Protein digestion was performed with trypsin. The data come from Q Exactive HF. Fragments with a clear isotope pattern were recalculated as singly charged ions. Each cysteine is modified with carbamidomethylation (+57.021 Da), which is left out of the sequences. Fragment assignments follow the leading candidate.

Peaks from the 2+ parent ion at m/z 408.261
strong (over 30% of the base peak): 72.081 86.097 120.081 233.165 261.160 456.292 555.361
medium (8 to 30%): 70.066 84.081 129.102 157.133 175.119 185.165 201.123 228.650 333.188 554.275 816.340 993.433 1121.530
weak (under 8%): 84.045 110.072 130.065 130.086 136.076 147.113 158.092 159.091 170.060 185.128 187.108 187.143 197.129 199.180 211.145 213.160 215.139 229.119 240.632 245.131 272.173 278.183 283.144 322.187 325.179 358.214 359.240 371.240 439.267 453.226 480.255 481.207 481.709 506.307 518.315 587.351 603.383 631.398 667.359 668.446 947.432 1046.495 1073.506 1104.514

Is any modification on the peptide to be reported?
No reportable modification.

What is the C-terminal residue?
Arginine (R)

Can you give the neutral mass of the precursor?
814.507 Da, the result of (m/z minus 1.00728) times 2.

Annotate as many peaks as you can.
imm P: 70.066
imm V: 72.081
imm L/I: 86.097
imm F: 120.081
int(LA-CO): 157.133
y1-NH3: 158.092
y1: 175.119
int(LA): 185.128
int(IV-CO): 185.165
int(VP): 197.129
int(PL): 211.145
int(IV): 213.160
y4++: 228.650
a2: 233.165
b2: 261.160
y5++: 278.183
y3: 359.240
b4-H2O: 439.267
y4: 456.292
y5: 555.361
y6: 668.446

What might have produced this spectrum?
{"FIVPLAR": 0.98}

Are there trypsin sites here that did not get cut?
There are none.

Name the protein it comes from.
Protein NRT1/ PTR FAMILY 8.3 (NPF8.3, P46032), residues 410 to 416.